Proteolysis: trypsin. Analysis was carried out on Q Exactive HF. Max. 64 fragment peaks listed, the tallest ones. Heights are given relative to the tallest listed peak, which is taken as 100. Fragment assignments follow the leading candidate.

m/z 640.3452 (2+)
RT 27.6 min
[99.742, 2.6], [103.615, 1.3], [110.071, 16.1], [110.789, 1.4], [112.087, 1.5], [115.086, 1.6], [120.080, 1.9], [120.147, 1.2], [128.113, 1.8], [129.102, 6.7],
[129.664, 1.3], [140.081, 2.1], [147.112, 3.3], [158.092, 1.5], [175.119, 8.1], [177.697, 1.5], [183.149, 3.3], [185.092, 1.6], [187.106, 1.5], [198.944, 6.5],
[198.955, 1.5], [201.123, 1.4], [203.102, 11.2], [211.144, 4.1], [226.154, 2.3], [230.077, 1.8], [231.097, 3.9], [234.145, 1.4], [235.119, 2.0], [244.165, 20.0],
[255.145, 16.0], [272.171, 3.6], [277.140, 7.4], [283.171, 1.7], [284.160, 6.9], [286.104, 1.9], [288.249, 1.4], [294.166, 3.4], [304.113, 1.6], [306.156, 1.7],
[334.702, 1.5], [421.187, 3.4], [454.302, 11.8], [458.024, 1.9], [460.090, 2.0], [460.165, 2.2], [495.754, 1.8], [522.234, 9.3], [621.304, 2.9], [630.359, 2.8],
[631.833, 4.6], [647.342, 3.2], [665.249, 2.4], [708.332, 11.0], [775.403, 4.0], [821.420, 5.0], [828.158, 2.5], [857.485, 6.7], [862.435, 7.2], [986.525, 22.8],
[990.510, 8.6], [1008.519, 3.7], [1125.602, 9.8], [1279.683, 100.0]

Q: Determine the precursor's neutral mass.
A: (m/z − 1.00728) × 2 = 1278.676 Da.

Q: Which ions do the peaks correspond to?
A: 175.119 y1 +R | 272.171 y2 +P | 630.359 y6 | 857.485 y8 +NL | 986.525 y9 +E | 294.166 b2 +HR | 1008.519 b9 | 158.092 y1-17 | 255.145 y2-17 | 1125.602 y10-17 | 277.140 b2-17 | 990.510 b9-18 | 495.754 b9-18^2 | 631.833 precursor-17^2 | 1279.683 precursor | 110.071 Imm-H | 112.087 Imm-R-17

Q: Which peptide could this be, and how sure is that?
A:
1. HRENLLASSPR (almost certain, 99%)
Further peaks fit a co-eluting peptide: TENDISVTC(cam)GGK (2+), giving 147.112 y1 | 231.097 b2 | 421.187 y4 | 460.165 b4 | 522.234 y5 | 621.304 y6 | 708.332 y7 | 821.420 y8